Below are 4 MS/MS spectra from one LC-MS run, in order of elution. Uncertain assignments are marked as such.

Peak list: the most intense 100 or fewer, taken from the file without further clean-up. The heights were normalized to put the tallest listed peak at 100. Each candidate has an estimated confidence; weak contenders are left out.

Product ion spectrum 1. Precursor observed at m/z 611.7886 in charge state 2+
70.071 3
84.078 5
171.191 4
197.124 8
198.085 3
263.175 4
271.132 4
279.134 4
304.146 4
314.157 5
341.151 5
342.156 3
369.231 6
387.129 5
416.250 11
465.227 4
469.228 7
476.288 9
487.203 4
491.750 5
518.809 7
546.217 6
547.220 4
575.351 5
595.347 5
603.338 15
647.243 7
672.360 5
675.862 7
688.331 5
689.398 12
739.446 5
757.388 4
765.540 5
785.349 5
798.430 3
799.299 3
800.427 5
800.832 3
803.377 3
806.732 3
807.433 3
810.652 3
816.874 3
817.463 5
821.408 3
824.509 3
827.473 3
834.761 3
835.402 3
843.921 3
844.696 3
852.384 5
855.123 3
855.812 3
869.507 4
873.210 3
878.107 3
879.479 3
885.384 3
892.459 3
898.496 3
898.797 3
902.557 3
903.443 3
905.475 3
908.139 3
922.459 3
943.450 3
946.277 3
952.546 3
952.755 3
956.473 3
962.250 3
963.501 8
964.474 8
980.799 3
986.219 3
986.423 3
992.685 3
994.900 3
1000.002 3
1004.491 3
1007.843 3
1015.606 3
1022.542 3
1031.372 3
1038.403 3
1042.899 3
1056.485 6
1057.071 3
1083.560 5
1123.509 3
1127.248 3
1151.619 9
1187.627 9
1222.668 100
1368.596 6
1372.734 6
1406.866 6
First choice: EEM[+15.9949]QNVRTSL - good
Modifications: oxidation on M3
Precursor mass error: -2.7 ppm
Bonds covered: 5 of 9
Order taken from the database: R7-L10
Marked peaks:
y6: 689.398
y4: 476.288
y8: 964.474
y7: 817.463
y7-NH3: 800.427
y6-NH3: 672.360
y5: 575.351
b8-H2O: 986.423
b7-H2O: 885.384

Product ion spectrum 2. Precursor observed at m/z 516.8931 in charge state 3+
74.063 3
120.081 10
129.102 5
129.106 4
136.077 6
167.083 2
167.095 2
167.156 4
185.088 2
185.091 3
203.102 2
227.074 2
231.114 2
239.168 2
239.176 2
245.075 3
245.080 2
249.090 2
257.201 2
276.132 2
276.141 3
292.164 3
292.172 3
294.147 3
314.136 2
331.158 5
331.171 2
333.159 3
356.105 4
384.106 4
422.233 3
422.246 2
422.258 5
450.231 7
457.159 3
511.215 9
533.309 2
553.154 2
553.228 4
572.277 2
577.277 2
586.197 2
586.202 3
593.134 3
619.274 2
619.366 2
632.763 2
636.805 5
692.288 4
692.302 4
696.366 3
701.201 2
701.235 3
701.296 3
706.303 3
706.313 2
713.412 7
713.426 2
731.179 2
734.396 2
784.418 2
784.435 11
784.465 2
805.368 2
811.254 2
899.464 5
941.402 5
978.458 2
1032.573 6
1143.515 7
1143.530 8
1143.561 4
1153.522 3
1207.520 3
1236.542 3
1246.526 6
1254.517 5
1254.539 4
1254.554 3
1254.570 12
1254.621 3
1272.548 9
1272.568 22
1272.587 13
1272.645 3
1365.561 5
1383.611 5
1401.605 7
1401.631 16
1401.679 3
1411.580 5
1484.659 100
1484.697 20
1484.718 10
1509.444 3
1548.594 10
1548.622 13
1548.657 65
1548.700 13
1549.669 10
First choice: M[+15.9949]EEDEDAYKKQF - firm
Modifications: oxidation on M1
Precursor mass error: +8.0 ppm
Bonds covered: 9 of 11
Order taken from the database: D4-E5, Y8-K9
Marked peaks:
parent: 1548.657
y10: 1272.568
y10-H2O: 1254.570
y6: 784.435
parent M+1: 1549.669
imm F: 120.081
parent-NH3(3+): 511.215
y9: 1143.530
y11: 1401.605
y7(2+): 450.231
y5: 713.412
imm Y: 136.077
y7: 899.464
y11-H2O: 1383.611
b11-H2O: 1365.561
b11(2+): 692.288
y11-H2O(2+): 692.302
y2: 294.147
y5-NH3: 696.366
b4-CH4SO: 457.159
y9(2+): 572.277
y2-H2O: 276.132
a2: 249.090
y3: 422.246
b5-CH4SO: 586.197
y4-NH3: 533.309

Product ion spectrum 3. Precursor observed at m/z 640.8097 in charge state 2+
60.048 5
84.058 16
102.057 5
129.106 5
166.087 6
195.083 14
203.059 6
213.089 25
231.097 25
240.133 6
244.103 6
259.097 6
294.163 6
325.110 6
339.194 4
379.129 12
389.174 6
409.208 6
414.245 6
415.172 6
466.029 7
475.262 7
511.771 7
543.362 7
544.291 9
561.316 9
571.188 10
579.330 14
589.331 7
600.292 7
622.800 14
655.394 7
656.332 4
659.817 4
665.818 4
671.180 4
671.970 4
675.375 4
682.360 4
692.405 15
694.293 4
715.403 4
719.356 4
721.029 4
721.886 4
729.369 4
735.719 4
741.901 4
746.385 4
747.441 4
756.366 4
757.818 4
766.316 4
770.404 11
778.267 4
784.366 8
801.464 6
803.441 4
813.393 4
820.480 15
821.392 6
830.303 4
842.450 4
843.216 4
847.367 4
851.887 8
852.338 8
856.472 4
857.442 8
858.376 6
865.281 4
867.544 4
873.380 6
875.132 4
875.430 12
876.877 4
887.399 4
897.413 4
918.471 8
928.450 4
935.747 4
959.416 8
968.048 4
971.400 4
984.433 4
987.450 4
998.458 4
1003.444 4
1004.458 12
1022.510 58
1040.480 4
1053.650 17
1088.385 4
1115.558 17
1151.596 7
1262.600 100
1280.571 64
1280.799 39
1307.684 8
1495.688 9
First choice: EESDQIREKF - good
Modifications: none
Precursor mass error: +0.3 ppm
Bonds covered: 7 of 9
Order taken from the database: S3-D4, R7-E8
Marked peaks:
y8: 1022.510
a2: 231.097
b9: 1115.558
y6: 820.480
y5: 692.405
y4: 579.330
y4-H2O: 561.316
y7-NH3: 918.471
y9: 1151.596
y8(2+): 511.771
b2: 259.097
y1: 166.087
a1: 102.057
b8: 987.450
y6-NH3: 803.441
y5-NH3: 675.375

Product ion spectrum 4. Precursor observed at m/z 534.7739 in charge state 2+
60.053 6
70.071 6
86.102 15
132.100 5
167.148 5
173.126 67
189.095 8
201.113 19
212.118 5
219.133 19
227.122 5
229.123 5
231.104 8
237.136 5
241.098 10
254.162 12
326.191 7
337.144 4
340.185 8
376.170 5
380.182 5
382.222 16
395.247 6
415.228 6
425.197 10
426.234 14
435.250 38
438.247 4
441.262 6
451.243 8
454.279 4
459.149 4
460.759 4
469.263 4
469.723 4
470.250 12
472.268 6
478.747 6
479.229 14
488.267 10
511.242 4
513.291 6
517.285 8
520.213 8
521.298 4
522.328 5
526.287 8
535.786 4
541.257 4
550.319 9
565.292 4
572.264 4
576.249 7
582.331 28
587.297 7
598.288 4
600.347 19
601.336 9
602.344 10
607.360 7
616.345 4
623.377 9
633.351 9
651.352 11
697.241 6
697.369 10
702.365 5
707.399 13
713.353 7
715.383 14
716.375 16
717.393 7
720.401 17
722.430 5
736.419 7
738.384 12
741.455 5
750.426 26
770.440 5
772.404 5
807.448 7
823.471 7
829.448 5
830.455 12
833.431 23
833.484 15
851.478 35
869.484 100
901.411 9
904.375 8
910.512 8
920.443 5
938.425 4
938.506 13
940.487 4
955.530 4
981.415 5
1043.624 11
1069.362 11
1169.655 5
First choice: unidentified

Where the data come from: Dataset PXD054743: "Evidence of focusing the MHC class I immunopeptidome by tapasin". Sample origin: Homo sapiens. The study asks whether the peptide-editing chaperone tapasin focuses the MHC class I peptide repertoire toward high-affinity ligands. MHC class I peptides were eluted from 721.220 cells engineered to express tapasin and one of three closely related allomorphs: HLA-B*44:02 (tapasin dependent), HLA-B*44:05 (tapasin independent) or HLA-B*44:05 W147A (tapasin dependent). The peptides of each line were fractionated into pools and analysed by mass spectrometry. Recorded for this sample: strain: LCL 721.220; material: B-lymphoblast cell line; genotype: HLA-B*44:05 with tapasin; extract: MHC class I immunoaffinity purified peptides, acid eluted; fraction: 1. The peptides under study were measured in the absence of a protease digestion step. The instrument used was TripleTOF 5600.